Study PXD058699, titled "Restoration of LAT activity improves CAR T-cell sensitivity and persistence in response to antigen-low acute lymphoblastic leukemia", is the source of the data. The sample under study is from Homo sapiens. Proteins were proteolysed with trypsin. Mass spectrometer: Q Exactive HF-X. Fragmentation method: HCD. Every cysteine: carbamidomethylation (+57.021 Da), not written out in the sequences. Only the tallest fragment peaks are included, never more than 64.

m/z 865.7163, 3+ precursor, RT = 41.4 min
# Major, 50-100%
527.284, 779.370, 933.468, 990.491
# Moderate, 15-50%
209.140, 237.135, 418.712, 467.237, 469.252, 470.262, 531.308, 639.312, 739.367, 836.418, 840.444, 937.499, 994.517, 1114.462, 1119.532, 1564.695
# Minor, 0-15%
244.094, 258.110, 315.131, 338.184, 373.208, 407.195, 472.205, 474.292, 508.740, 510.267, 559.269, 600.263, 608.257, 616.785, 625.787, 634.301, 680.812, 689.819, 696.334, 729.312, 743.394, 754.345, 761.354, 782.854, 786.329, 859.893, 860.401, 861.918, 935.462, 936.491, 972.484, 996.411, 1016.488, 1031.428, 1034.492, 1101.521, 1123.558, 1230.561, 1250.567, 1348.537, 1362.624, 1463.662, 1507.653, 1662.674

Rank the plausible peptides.
HVTTAEGT[Phospho]PGTTDQEGPPPDGPPEK - almost certain

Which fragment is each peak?
a2 209.140, b2 237.135, int DQ 244.094, int QE 258.110, int QEG 315.131, b3 338.184, y3 373.208, int PPPD 407.195, y8^2+ 418.712, y9^2+ 467.237, y4 470.262, int PGTTD 472.205, b5 510.267, y5 527.284, int PGTTDQ 600.263, b12-H2O^2+ 608.257, b13-H3PO4^2+ 625.787, b6 639.312, b14-H3PO4^2+ 689.819, b7 696.334, y7 739.367, b15-H3PO4^2+ 754.345, b8-H3PO4 779.370, y15^2+ 782.854, y8 836.418, y17^2+ 859.893, y17^2+ isotope 860.401, y9 933.468, y10-H2O 972.484, y10 990.491, b10 1031.428, b11-H3PO4 1034.492, y11-H2O 1101.521, b11-H2O 1114.462, y11 1119.532, y12-NH3 1230.561, b13-H3PO4 1250.567, b13 1348.537, y13 1362.624, y14 1463.662, b15-H3PO4 1507.653, y15 1564.695, b16 1662.674